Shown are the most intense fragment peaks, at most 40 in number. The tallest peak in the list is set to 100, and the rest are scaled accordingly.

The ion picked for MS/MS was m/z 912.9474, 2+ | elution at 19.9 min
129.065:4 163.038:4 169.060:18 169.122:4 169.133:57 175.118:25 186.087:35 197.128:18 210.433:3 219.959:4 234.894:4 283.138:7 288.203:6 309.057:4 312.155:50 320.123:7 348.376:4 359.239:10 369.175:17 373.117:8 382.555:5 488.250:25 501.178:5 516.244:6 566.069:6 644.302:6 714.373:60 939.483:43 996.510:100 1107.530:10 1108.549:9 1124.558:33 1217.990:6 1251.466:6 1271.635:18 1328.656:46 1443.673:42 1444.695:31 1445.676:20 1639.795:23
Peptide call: GQPVDGFQGPQPEEAIR 0.99
Formula: C79H121N23O27 | Calculated mass: 1823.8802 Da | Error: +0.0 ppm | Explained intensity: 81% | Cleavages seen: 12 of 16 | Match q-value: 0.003 | Measured neutral mass: 1823.880 Da | Residues the ladder does not order: G1-Q2, P10-Q11, P12-E14
Matched peaks:
169.060 → b2-NH3
169.133 → int. PV-CO
175.118 → y1
186.087 → b2
197.128 → int. PV
283.138 → b3
288.203 → y2
312.155 → int. PVD
320.123 → int. DGF
359.239 → y3
369.175 → int. PVDG
516.244 → int. PVDGF
644.302 → int. PVDGFQ
714.373 → y6
939.483 → y8
996.510 → y9
1107.530 → y10-NH3
1124.558 → y10
1271.635 → y11
1328.656 → y12
1443.673 → y13
1639.795 → y15

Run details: Digestion: trypsin. Fragmentation by HCD.